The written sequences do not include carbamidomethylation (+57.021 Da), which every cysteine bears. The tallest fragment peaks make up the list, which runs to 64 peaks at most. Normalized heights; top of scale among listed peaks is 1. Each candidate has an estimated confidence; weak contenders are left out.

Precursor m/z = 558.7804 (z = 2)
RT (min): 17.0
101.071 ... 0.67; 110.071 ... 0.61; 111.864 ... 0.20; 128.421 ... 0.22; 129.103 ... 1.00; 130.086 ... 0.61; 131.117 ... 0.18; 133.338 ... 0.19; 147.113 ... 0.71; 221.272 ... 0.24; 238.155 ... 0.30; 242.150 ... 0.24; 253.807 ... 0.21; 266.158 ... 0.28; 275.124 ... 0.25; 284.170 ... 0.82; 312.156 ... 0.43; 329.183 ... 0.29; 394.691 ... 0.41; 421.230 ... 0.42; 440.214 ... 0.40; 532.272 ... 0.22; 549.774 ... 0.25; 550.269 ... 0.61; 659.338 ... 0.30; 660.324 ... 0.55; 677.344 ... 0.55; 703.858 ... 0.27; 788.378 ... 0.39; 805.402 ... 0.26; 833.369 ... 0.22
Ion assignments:
101.07  immonium Q
110.07  immonium H
129.10  y1-H2O
130.09  y1-NH3
147.11  y1
242.15  internal-LQ
266.16  y2-H2O
275.12  internal-HH
284.17  y2
312.16  b3
329.18  internal-SLQ
394.69  y6-NH3^2
421.23  y3
440.21  b4
532.27  y4-NH3
549.77  precursor-H2O^2
550.27  precursor-NH3^2
660.32  y5-NH3
677.34  y5
788.38  y6-NH3
805.40  y6
Hits:
1) [-17.0265]-QSLQQQHHK, 99%
Modifications: cyclisation to pyroglutamate on the N-terminus
Monoisotopic mass: 1115.5472 Da
Precursor mass error: -0.9 ppm
Intensity explained: 81%
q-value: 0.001
Organism: Homo sapiens
Precursor neutral mass: 1115.546 Da
Order not fixed by the main ion series: Q1-L3

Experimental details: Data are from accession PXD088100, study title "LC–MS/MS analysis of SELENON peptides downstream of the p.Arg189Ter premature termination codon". Organism of origin: Homo sapiens. Experimental condition: strain: HEK293; material: cultured cells; genotype: expressing wild-type SELENON (FLAG-tagged); treatment: sodium selenite; dose: 1 µM; extract: whole-cell lysate, gel-separated. Protein digestion was performed with trypsin. Spectra were recorded on Q Exactive using HCD fragmentation.